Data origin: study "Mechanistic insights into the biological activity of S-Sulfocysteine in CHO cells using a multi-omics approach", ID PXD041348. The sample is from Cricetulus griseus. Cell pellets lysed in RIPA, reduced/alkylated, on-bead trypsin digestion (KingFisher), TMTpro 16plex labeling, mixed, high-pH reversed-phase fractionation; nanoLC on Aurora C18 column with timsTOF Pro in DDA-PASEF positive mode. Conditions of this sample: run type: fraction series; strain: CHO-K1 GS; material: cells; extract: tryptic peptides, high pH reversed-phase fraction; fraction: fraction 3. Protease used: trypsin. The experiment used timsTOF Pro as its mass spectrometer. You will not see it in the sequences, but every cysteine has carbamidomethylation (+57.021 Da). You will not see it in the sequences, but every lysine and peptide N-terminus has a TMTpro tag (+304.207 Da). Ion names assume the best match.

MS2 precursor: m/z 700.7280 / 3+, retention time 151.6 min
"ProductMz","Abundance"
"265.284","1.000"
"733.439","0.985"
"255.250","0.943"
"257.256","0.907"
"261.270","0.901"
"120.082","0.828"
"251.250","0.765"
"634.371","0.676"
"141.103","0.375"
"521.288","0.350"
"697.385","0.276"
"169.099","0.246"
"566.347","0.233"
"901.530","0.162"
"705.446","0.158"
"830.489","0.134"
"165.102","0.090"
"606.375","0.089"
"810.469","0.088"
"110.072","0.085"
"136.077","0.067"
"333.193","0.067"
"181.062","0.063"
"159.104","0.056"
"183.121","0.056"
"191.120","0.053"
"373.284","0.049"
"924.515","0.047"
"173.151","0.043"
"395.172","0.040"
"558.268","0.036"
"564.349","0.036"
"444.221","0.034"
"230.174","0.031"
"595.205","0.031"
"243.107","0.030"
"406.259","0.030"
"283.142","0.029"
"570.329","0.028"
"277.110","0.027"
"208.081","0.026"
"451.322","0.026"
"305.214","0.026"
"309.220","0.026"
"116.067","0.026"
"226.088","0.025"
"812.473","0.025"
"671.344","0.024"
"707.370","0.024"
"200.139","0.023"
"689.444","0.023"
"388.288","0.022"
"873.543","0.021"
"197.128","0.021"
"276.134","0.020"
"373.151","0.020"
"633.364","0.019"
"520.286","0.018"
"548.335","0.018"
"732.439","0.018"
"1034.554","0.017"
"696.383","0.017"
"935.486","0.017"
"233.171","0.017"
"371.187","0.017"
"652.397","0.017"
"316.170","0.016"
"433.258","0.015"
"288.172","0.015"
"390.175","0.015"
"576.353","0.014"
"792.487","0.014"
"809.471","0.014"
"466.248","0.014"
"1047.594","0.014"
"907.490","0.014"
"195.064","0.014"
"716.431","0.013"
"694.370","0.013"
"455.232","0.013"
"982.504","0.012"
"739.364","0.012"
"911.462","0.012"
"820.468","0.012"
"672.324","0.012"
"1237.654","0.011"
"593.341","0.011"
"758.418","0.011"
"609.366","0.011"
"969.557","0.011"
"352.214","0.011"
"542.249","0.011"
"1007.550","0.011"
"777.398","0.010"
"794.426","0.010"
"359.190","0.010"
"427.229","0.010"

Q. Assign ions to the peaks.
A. 566.347 y2 +KD, 697.385 y3 +M, 810.469 y4 +L, 924.515 y5 +N, 406.259 b1 +T, 521.288 b2 +D, 634.371 b3 +L, 733.439 b4 +V, 830.489 b5 +P, 901.530 b6 +A, 548.335 y2-H2O, 907.490 y5-NH3, 1034.554 y6-H2O, 812.473 b5-H2O, 606.375 a3, 705.446 a4, 390.175 internal FQN, 444.221 internal PAFQ, 558.268 internal PAFQN, 671.344 internal PAFQNL, 120.082 immonium F, 305.214 tag ion

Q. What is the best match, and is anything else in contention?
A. TDLVPAFQNLMKD (confident, 99%)